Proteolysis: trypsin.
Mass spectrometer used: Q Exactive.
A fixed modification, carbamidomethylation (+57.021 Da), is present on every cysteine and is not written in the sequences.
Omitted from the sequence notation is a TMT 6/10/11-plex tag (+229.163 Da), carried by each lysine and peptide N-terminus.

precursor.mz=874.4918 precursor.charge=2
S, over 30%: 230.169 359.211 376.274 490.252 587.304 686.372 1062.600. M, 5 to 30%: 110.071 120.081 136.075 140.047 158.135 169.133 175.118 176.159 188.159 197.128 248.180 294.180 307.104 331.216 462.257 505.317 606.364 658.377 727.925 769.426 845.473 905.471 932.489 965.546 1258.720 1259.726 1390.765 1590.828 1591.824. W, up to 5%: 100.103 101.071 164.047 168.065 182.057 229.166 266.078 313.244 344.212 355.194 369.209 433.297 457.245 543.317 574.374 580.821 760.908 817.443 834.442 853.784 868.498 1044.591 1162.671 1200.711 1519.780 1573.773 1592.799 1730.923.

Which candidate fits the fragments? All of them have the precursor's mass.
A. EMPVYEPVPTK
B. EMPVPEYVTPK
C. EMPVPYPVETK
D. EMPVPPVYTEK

Chosen: D (EMPVPPVYTEK). Counting the matched b and y ions gives 8 for A, 9 for B, 9 for C and 12 for D.

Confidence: 99%
Ion assignments: 136.075 [immonium Y], 169.133 [int(PV-CO)], 197.128 [int(PV)], 230.169 [cleaved tag], 294.180 [int(PVP)], 331.216 [a1], 359.211 [b1], 376.274 [y1], 457.245 [int(PPVY)], 462.257 [a2], 490.252 [b2], 505.317 [y2], 587.304 [b3], 606.364 [y3], 658.377 [a4], 686.372 [b4], 769.426 [y4], 868.498 [y5], 965.546 [y6], 1044.591 [y7-H2O], 1062.600 [y7], 1258.720 [y9]